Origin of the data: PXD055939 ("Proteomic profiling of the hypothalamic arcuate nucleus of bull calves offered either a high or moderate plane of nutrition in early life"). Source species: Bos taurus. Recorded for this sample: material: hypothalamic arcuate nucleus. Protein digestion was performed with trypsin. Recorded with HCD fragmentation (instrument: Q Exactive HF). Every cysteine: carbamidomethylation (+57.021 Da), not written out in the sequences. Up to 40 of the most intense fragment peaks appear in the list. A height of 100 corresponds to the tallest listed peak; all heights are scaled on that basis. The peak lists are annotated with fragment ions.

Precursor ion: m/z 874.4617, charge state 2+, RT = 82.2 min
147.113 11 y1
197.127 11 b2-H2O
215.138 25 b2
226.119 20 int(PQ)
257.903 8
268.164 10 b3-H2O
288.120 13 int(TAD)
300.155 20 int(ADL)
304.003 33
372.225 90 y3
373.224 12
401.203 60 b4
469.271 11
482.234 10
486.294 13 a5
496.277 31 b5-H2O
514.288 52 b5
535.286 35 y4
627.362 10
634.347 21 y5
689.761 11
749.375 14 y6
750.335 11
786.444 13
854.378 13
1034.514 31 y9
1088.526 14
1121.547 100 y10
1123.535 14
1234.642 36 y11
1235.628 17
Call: ITADLLSN[+0.9840]GIDVYPQK
Confidence: 90%
Molecular formula: C78H126N18O27
Matched intensity: 77%
Bonds covered: 10 of 15
Protein match: Septin 9 (SEPTIN9, A0A3Q1MB56)
Residues: 460-475
Protein's organism: Bos taurus
Neutral mass: 1746.909 Da